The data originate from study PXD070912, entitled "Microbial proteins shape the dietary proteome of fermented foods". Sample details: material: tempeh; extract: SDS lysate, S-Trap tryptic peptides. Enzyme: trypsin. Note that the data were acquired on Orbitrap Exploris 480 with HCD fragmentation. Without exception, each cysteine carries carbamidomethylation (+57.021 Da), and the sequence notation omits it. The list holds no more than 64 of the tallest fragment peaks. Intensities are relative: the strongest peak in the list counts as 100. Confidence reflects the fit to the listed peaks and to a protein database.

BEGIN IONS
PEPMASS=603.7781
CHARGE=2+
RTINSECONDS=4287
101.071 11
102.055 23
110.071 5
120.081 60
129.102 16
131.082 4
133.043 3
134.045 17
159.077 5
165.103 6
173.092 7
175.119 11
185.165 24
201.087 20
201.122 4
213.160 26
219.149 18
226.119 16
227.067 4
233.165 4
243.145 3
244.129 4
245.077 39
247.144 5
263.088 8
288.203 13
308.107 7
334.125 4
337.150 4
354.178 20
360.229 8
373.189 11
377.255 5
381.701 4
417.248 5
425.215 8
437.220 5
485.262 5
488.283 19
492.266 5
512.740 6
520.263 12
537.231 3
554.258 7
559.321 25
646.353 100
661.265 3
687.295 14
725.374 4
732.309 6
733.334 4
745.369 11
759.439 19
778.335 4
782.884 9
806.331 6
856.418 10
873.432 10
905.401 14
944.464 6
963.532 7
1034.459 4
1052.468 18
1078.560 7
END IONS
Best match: LVFCPQQAED (0.99)
Monoisotopic mass: 1205.5387 Da; Mass error: +2.5 ppm; Explained intensity: 41%; Bond coverage: 7 of 9; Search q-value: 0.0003; Specificity: one end was not made by the enzyme; Order not shown by the fragments: L1-V2, P5-Q6
Fragment annotation:
101.071,immonium Q
102.055,immonium E
120.081,immonium F
133.043,immonium C(cam)
134.045,y1
185.165,a2
213.160,b2
245.077,y2-H2O
263.088,y2
334.125,y3
354.178,internal PQQ
360.229,b3
425.215,internal PQQA
492.266,a4
520.263,b4
554.258,internal PQQAE
687.295,y6
745.369,b6
873.432,b7
944.464,b8